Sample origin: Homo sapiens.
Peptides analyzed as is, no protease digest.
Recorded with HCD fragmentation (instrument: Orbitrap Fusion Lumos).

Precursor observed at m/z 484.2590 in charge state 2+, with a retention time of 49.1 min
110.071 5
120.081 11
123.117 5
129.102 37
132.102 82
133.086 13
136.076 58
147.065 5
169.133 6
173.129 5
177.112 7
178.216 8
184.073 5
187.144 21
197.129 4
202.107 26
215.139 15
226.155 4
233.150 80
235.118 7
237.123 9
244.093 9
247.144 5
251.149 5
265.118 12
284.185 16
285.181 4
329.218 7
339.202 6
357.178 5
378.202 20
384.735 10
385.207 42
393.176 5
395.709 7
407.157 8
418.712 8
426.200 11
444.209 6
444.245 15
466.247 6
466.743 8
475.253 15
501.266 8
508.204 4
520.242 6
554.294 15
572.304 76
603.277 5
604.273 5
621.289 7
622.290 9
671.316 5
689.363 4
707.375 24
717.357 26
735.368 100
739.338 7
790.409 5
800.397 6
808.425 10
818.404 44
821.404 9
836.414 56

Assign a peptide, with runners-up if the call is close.
KSIDGAYTI
Certainty: secure

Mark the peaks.
ion	m/z
b7	735.368
y1	132.102
y2	233.150
b6	572.304
immonium Y	136.076
b8	836.414
b8-H2O	818.404
b7-H2O	717.357
a7	707.375
y3-H2O	378.202
b4	444.245
precursor-H2O++	475.253
b6-H2O	554.294
y2-H2O	215.139
internal YT	265.118
a8	808.425
internal YT-CO	237.123
internal DGA	244.093
y8-H2O	821.404
b5	501.266
b8++	418.712
internal DGAY	407.157
b3	329.218
y6-H2O	621.289
internal IDGA	357.178
internal GAYT	393.176

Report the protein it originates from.
Vascular cell adhesion protein 1 (VCAM1, P19320), residues 647 to 655.

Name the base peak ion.
m/z 735.368: b7, the first 7 residues (KSIDGAY), charge 1+.

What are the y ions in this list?
y1 and y2.